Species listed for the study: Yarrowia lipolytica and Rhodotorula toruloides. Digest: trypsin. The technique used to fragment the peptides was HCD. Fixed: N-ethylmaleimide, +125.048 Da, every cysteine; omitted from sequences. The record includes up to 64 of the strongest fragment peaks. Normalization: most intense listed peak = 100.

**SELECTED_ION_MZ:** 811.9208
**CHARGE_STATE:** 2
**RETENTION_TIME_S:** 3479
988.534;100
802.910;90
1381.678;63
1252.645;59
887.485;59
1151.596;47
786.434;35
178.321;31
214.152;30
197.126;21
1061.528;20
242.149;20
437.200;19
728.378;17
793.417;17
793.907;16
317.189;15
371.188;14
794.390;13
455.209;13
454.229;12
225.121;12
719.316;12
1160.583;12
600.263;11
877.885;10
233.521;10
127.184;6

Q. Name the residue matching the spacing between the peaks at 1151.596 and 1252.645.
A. The separation is 101.049, consistent with threonine (T) at residue mass 101.048.

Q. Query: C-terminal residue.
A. R (arginine).

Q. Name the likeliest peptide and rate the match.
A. QLETYTTGEVLAAAR
Estimated confidence: almost certain, 99%

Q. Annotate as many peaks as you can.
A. y10 (988.534), precursor-H2O 2+ (802.910), y13 (1381.678), y12 (1252.645), y9 (887.485), y11 (1151.596), y8 (786.434), a2 (214.152), b2 (242.149), y3 (317.189), b3 (371.188), b4-NH3 (455.209), b4-H2O (454.229), b2-NH3 (225.121), b6-NH3 (719.316)

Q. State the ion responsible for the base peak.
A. m/z 988.534 represents y10, namely the last 10 residues (TTGEVLAAAR), charge 1+.

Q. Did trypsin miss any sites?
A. Zero missed sites.